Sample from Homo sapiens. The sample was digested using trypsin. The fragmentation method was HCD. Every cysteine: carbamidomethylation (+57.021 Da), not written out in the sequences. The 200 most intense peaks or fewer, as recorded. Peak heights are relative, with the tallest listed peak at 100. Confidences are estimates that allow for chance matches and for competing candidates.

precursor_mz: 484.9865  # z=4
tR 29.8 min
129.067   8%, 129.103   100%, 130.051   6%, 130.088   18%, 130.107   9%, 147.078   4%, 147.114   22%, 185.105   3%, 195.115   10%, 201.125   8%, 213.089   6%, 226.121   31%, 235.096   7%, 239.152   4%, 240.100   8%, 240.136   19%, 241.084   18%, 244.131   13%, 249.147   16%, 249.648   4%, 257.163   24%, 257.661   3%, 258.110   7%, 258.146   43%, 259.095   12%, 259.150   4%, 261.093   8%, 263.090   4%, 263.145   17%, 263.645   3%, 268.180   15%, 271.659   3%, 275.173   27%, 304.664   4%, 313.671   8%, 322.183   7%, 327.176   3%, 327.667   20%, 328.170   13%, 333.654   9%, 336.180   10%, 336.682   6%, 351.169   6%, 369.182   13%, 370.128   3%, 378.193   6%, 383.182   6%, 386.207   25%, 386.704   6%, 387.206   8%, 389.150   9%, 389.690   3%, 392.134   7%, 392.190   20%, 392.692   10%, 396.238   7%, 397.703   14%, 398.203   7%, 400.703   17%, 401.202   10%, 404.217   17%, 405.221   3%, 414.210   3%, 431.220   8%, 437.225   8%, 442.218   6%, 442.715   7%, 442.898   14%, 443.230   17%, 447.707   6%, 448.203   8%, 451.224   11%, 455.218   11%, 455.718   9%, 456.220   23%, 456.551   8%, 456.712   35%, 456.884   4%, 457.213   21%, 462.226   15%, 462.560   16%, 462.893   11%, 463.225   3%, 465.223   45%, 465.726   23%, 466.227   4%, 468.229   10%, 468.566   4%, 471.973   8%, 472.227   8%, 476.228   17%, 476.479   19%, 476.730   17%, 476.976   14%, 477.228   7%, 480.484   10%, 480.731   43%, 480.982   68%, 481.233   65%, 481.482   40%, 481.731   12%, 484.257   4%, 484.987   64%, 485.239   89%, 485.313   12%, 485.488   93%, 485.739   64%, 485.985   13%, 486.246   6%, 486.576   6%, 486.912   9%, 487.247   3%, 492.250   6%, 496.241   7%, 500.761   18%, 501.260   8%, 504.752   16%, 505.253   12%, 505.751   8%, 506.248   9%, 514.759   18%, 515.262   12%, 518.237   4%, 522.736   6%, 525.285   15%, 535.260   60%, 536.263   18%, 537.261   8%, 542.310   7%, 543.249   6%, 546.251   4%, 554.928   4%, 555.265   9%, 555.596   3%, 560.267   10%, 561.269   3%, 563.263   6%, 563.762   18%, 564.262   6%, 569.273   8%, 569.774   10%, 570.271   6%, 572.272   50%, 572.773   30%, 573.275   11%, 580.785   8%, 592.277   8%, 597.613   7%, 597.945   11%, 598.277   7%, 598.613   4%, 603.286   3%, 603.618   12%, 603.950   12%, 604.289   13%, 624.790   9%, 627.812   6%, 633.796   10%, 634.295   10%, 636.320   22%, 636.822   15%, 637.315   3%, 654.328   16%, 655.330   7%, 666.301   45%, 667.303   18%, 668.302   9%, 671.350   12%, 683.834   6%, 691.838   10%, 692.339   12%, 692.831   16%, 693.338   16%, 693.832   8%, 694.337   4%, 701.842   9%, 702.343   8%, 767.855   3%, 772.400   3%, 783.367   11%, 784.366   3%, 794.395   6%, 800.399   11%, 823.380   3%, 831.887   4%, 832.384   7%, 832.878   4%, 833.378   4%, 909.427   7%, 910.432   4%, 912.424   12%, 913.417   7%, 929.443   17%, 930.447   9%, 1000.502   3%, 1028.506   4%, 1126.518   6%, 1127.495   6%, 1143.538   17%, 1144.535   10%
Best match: KRQEEEEVDKMMEQK, probability 99%
Modifications: none
Formula: C78H133N23O30S2
Explained intensity: 77%
From protein: G protein pathway suppressor 2 (GPS2, Q13227)
Location: 29-43
Protein's organism: Homo sapiens
Peak labels: 129.103: y1-18 | 130.088: y1-17 | 130.107: y1-18 M+1 | 147.114: y1 | 235.096: internal MM-28 | 240.100: internal QE-18 | 241.084: internal EE-18 | 244.131: internal DK | 257.163: y2-18 | 258.110: internal QE | 258.146: y2-17 | 259.095: internal EE | 259.150: y2-17 M+1 | 261.093: internal ME | 263.090: internal MM | 263.145: b4-17^2 | 263.645: b4-17^2 M+1 | 268.180: b2-17 | 271.659: b4^2 | 275.173: y2 | 327.176: b5-18^2 | 327.667: b5-17^2 | 328.170: b5-17^2 M+1 | 333.654: y5^2 | 336.180: b5^2 | 336.682: b5^2 M+1 | 386.207: y3-18 | 389.150: internal MEQ | 392.134: internal MME | 392.190: b6-17^2 | 392.692: b6-17^2 M+1 | 396.238: b3-17 | 397.703: y6^2 | 398.203: y6^2 M+1 | 400.703: b6^2 | 401.202: b6^2 M+1 | 404.217: y3 | 405.221: y3 M+1 | 455.218: y7^2 | 455.718: y7^2 M+1 | 456.220: b7-18^2 | 456.712: b7-17^2 | 457.213: b7-17^2 M+1 | 465.223: b7^2 | 465.726: b7^2 M+1 | 466.227: b7^2 M+2 | 468.229: b11^3 | 468.566: b11^3 M+1 | 480.484: p-18^4 | 480.731: p-17^4 | 480.982: p-17^4 M+1 | 481.233: p-17^4 M+2 | 481.482: p-17^4 M+3 | 484.987: p^4 | 485.239: p^4 M+1 | 485.488: p^4 M+2 | 485.739: p^4 M+3 | 496.241: y8-17^2 | 504.752: y8^2 | 505.253: y8^2 M+1 | 505.751: y8^2 M+2 | 506.248: b8-17^2 | 514.759: b8^2 | 515.262: b8^2 M+1 | 518.237: y4-17 | 525.285: b4-17 | 535.260: y4 | 536.263: y4 M+1 | 537.261: y4 M+2 | 542.310: b4 | 554.928: b13^3 | 560.267: y9-18^2 | 563.263: b9-18^2 | 563.762: b9-17^2 | 564.262: b9-17^2 M+1 | 569.273: y9^2 | 569.774: y9^2 M+1 | 570.271: y9^2 M+2 | 572.272: b9^2 | 572.773: b9^2 M+1 | 573.275: b9^2 M+2 | 597.613: b14^3 | 597.945: b14^3 M+1 | 598.277: b14^3 M+2 | 598.613: b14^3 M+3 | 603.618: y14^3 | 603.950: y14^3 M+1 | 604.289: y14^3 M+2 | 624.790: y10-18^2 | 627.812: b10-17^2 | 633.796: y10^2 | 634.295: y10^2 M+1 | 636.320: b10^2 | 636.822: b10^2 M+1 | 654.328: b5-17 | 655.330: b5-17 M+1 | 666.301: y5 | 667.303: y5 M+1 | 668.302: y5 M+2 | 671.350: b5 | 692.831: b11-18^2 | 693.338: b11-18^2 M+1 | 701.842: b11^2 | 702.343: b11^2 M+1 | 772.400: a6 | 783.367: b6-17 | 784.366: b6-17 M+1 | 794.395: y6 | 800.399: b6 | 823.380: b13-17^2 | 831.887: b13^2 | 832.384: b13^2 M+1 | 832.878: b13^2 M+2 | 833.378: b13^2 M+3 | 909.427: y7 | 910.432: y7 M+1 | 912.424: b7-17 | 929.443: b7 | 930.447: b7 M+1 | 1028.506: b8 | 1126.518: b9-17 | 1143.538: b9 | 1144.535: b9 M+1